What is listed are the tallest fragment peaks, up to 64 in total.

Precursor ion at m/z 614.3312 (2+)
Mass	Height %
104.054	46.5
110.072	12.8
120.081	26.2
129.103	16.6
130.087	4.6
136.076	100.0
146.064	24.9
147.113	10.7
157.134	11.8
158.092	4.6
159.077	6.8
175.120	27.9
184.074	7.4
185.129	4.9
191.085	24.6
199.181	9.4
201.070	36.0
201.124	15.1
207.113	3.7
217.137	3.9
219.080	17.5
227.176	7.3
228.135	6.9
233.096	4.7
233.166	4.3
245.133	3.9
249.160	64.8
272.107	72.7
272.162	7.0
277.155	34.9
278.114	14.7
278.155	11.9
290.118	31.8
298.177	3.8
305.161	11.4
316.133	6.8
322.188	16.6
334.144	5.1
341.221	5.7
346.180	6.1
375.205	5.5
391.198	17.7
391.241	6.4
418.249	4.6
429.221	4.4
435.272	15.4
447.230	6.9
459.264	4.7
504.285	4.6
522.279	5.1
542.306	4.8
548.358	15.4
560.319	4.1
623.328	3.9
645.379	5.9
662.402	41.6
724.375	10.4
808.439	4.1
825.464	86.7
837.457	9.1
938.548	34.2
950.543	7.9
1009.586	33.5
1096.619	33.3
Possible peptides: {"MSALYNLIFR": 0.99}
Mods: none
Calculated monoisotopic mass: 1226.6482 Da
Precursor error: -0.3 ppm
Explained intensity: 80%
Bonds covered: 9 of 9
Source protein: Cytochrome b-c1 complex subunit 9, mitochondrial (qcr9, Q7SGT7)
Residues: 1-10
Observed mass: 1226.648 Da
Order not fixed by the main ion series: none
Identified fragments:
175.120  y1
322.188  y2
435.272  y3
548.358  y4
662.402  y5
825.464  y6
938.548  y7
1009.586  y8
1096.619  y9
219.080  b2
290.118  b3
158.092  y1-NH3
305.161  y2-NH3
418.249  y3-NH3
645.379  y5-NH3
808.439  y6-NH3
201.070  b2-H2O
272.107  b3-H2O
191.085  a2
157.134  internal AL-CO
159.077  internal SA
185.129  internal AL
199.181  internal LI-CO
227.176  internal LI
228.135  internal NL
249.160  internal LY-CO
272.162  internal SAL
277.155  internal LY
278.114  internal YN
341.221  internal NLI
391.198  internal LYN
504.285  internal LYNL
104.054  immonium M
120.081  immonium F
136.076  immonium Y

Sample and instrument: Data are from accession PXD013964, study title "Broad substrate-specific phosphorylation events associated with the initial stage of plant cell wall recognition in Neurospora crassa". This sample is of Neurospora crassa origin. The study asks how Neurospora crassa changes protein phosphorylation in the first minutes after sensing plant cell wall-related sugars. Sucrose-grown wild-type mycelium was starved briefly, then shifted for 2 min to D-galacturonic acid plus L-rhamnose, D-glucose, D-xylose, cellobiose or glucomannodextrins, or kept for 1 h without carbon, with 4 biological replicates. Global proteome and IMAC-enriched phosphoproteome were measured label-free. Experimental condition: strain: FGSC 2489; genotype: wild type; medium: Vogel's salts, pre-grown on 2% sucrose; treatment: cellobiose; dose: 0.5%; time: 2 minute. Protease used: trypsin. Measured on Q Exactive.